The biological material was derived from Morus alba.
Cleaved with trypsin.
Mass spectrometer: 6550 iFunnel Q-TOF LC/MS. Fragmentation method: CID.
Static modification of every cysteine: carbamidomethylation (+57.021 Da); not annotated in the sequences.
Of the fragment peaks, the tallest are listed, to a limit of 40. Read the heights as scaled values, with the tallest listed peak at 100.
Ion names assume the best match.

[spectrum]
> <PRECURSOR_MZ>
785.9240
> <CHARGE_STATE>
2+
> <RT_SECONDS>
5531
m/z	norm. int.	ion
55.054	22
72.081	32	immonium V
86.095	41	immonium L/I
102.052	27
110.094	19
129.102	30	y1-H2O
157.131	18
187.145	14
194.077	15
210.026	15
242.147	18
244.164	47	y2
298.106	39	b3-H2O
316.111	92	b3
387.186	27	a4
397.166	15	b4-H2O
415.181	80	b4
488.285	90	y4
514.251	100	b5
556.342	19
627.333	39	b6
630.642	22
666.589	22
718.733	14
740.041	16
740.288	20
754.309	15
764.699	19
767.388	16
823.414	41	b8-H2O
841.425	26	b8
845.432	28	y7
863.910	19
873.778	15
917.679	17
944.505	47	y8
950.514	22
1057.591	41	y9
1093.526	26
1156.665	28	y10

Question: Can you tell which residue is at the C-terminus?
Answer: Lysine, K.

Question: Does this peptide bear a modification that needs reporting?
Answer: Yes, as follows: acetylation on the N-terminus.

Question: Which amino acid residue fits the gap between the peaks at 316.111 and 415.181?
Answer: The distance between the peaks is 99.070, which fits the residue mass of valine (V), 99.068.

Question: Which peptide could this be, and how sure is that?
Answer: (+42.01)-GSEVVIVDEIPFPK - 99%

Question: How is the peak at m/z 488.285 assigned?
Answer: The peak at m/z 488.285 is the ion y4, which here means the last 4 residues (PFPK), charge 1+.